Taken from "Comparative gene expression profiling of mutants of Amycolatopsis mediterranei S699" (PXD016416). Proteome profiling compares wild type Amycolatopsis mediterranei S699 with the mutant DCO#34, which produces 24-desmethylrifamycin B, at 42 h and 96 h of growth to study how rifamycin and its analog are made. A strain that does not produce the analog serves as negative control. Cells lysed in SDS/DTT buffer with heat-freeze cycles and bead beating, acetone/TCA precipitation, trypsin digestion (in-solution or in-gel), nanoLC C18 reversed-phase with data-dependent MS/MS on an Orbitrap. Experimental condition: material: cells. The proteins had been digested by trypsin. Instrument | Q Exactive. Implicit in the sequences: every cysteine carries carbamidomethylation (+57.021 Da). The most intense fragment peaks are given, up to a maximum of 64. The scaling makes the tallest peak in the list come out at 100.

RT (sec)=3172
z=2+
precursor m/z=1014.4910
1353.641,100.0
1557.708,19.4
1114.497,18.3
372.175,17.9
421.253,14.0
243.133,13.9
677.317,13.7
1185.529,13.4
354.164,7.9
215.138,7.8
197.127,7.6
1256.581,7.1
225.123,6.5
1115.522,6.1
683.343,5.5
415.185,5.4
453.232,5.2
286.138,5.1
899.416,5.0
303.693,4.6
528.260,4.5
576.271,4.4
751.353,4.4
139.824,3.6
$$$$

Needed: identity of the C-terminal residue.
Arginine, written R.

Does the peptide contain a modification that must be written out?
Nope.

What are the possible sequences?
EIEVGFPAASQTDFDFVR
Match probability: 99%

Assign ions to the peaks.
215.138 a2
225.123 b2-H2O
243.133 b2
286.138 int EVG
354.164 b3-H2O
372.175 b3
421.253 y3
453.232 b4-H2O
528.260 b5
677.317 y12^2+
683.343 y5
899.416 y7
1114.497 y9
1185.529 y10
1256.581 y11
1353.641 y12
1557.708 y14

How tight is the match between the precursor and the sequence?
The expected m/z is 1014.4891, making the error +1.9 ppm.